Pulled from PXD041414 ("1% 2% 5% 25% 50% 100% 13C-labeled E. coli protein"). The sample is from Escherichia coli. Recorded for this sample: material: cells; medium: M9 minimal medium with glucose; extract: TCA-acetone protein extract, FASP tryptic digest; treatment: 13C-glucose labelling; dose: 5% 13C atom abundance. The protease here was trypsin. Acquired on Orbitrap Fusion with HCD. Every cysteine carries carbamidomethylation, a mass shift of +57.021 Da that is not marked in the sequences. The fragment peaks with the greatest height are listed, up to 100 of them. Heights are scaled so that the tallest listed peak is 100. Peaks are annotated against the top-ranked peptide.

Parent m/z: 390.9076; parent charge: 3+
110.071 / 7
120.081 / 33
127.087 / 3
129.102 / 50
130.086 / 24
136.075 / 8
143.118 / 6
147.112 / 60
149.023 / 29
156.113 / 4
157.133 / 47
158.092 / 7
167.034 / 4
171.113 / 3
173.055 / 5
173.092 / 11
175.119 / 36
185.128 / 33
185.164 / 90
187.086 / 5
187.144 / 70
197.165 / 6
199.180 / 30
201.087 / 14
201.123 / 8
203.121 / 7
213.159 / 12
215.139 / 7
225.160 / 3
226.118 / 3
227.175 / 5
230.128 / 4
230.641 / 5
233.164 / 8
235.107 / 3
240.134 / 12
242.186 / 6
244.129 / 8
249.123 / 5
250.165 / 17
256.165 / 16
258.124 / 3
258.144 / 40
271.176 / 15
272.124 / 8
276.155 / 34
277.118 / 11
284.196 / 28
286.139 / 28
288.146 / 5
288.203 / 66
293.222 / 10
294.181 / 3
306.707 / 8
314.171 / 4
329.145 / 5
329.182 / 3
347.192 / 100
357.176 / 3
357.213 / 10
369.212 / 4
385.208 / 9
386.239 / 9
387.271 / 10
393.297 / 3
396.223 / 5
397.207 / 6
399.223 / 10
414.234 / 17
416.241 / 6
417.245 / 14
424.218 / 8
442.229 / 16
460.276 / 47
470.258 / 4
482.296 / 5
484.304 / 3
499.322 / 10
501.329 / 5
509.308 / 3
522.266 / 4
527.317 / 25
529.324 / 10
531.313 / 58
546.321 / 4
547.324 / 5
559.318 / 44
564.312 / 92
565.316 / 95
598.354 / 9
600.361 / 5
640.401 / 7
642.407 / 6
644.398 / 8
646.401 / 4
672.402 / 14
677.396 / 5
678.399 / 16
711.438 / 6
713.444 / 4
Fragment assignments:
147.112 → y1
276.155 → y2
347.192 → y3
460.276 → y4
230.641 → y4 2+
531.313 → y5
644.398 → y6
242.186 → b2
357.213 → b3
414.234 → b4
527.317 → b5
640.401 → b6
711.438 → b7
129.102 → y1-H2O
130.086 → y1-NH3
258.144 → y2-H2O
329.182 → y3-H2O
225.160 → b2-NH3
396.223 → b4-H2O
397.207 → b4-NH3
509.308 → b5-H2O
386.239 → a4
499.322 → a5
256.165 → internal AIA
284.196 → internal GLL
286.139 → internal DGL
314.171 → internal IAE
385.208 → internal AIAE
399.223 → internal DGLL
Match: LKDGLLAIAEK
Match probability: 99%
Modifications: none
Molecular formula: C53H95N13O16
Mass error: -0.9 ppm
Matched intensity: 37%
Cleavages seen: 9 of 10
Protein: 4-aminobutyrate aminotransferase GabT (gabT, P22256)
Protein positions: 331-341
Neutral mass: 1169.701 Da